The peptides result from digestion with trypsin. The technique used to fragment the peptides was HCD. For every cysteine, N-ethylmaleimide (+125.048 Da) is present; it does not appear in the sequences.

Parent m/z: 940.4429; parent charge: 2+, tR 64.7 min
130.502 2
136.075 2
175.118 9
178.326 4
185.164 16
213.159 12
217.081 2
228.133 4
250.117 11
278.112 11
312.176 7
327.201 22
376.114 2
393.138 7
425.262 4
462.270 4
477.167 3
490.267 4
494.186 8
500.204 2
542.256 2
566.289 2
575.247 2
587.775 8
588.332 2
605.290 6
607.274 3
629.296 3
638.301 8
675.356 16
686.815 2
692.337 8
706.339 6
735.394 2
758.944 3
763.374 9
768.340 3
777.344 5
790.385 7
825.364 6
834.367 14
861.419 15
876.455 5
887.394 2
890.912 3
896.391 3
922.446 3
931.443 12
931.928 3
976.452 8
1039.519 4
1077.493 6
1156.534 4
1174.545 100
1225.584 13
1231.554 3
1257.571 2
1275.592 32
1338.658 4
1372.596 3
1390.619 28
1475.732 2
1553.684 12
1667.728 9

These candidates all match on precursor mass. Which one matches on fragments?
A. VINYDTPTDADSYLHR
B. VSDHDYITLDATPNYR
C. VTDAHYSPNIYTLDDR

Final answer: A, VINYDTPTDADSYLHR.

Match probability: 99%
Fragment annotation: 1174.545 = y10, 1275.592 = y11, 1390.619 = y12, 327.201 = b3, 675.356 = y5, 185.164 = a2, 861.419 = y7, 834.367 = y14^2+, 213.159 = b2, 1553.684 = y13, 931.443 = precursor-H2O^2+, 250.117 = int. NY-CO, 278.112 = int. NY, 1667.728 = y14, 175.118 = y1, 976.452 = y8, 587.775 = y10^2+, 638.301 = y11^2+, 494.186 = int. NYDT, 393.138 = int. NYD, 790.385 = y6, 312.176 = y2, 1077.493 = y9, 605.290 = b5, 706.339 = b6, 825.364 = y14-H2O^2+, 777.344 = y13^2+, 490.267 = b4, 425.262 = y3, 1156.534 = y10-H2O, 462.270 = a4, 228.133 = int. IN, 629.296 = y11-H2O^2+, 768.340 = y13-H2O^2+, 931.928 = precursor-NH3^2+, 890.912 = y15^2+, 217.081 = int. DT, 136.075 = Imm-Y, 686.815 = y12-H2O^2+